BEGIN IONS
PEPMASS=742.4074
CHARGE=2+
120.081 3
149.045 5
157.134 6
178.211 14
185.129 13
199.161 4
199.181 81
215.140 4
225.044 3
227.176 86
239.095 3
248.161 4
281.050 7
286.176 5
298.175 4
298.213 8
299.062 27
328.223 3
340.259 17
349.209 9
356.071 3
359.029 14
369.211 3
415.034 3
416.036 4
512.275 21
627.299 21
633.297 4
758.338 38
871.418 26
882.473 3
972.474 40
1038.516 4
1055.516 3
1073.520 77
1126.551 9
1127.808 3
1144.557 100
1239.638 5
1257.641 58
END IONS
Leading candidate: LLIATTLMDYTTK
Assignment confidence: 0.99
Mods: none | Chemical formula: C67H114N14O21S | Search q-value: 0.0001 | From protein: E3 ubiquitin-protein ligase (LOC113500132, A0A7E5W7Z3) | Residues: 411-423 | Species: Trichoplusia ni | Neutral mass: 1482.800 Da | Order taken from the database: T12-K13
Fragment assignments: 248.161 -> y2, 349.209 -> y3, 512.275 -> y4, 627.299 -> y5, 758.338 -> y6, 871.418 -> y7, 972.474 -> y8, 1073.520 -> y9, 1144.557 -> y10, 1257.641 -> y11, 227.176 -> b2, 340.259 -> b3, 1055.516 -> y9-H2O, 1126.551 -> y10-H2O, 1239.638 -> y11-H2O, 199.181 -> a2, 157.134 -> internal IA-CO, 185.129 -> internal IA, 215.140 -> internal TL, 286.176 -> internal IAT, 298.213 -> internal LIA

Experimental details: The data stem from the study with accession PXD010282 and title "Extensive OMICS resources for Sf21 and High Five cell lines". Organisms in this study: Spodoptera frugiperda and Trichoplusia ni. Recorded for this sample: strain: High Five; material: cells; extract: tryptic peptides, high pH reversed-phase prefractionated; method: MaxQuant Andromeda peak list, HCD FTMS. Proteins were subjected to digestion with trypsin. Note that fragments of known charge are reported as if singly charged.